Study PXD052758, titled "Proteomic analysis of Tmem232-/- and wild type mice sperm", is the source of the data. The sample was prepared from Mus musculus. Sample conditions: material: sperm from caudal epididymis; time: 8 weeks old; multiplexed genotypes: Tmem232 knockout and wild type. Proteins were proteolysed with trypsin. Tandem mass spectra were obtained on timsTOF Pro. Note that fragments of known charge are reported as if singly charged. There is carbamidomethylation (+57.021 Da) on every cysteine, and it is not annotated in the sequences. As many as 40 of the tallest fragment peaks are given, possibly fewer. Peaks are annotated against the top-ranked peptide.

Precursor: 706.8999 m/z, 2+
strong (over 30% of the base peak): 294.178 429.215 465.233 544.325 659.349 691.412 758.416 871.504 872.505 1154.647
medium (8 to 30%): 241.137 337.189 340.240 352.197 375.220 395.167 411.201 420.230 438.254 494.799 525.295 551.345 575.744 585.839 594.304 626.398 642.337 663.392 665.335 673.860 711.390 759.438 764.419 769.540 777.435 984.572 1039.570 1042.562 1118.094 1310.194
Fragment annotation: 294.178 is y2; 544.325 is y4; 659.349 is y5; 758.416 is y6; 871.504 is y7; 984.572 is y8; 585.839 is y9++; 429.215 is b3; 642.337 is y5-NH3; 411.201 is b3-H2O
Possible sequences:
1. EIWLLVDHLFK - secure
Calculated mass: 1411.7864 Da
Precursor error: -0.8 ppm
Share of listed intensity explained: 37%
Bonds covered: 7 of 10
From protein: Inositol polyphosphate 5-phosphatase OCRL (Ocrl, Q6NVF0)
Protein's organism: Mus musculus
Measured neutral mass: 1411.785 Da
Stretches of unproven order: E1-I2, H8-L9, F10-K11